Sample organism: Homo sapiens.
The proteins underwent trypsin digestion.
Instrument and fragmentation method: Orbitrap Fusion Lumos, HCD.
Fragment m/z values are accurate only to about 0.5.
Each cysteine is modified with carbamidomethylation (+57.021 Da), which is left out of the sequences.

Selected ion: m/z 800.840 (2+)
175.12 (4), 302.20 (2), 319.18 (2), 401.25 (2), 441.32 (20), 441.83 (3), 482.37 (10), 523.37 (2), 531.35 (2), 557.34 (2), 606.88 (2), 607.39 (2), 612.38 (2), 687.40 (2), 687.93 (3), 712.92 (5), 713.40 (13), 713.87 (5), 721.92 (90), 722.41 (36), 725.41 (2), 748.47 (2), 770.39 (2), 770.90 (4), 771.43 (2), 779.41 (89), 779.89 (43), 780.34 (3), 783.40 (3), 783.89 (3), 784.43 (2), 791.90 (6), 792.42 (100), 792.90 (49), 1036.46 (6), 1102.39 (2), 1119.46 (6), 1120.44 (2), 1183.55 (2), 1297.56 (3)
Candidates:
  [Carbamyl]-DQGGFGDRNEYGSR: 0.85
Modifications: carbamylation on the N-terminus; Elemental formula: C64H93N23O26; Theoretical neutral mass: 1599.6662 Da; Backbone bonds with an ion: 7 of 13; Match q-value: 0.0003; Source protein: Far upstream element-binding protein 2 (KHSRP, Q92945); Stretches of unproven order: Q2-G4, F5-D7, N9-E10, G12-S13
Labelled peaks: 721.92 -> y13²⁺, 441.32 -> y7²⁺, 482.37 -> y4, 1036.46 -> y9-NH3, 791.90 -> parent-H2O²⁺, 1119.46 -> b10, 712.92 -> y13-H2O²⁺, 175.12 -> y1, 1297.56 -> y12-NH3, 725.41 -> y6, 401.25 -> b4, 1120.44 -> b10 iso1, 319.18 -> y3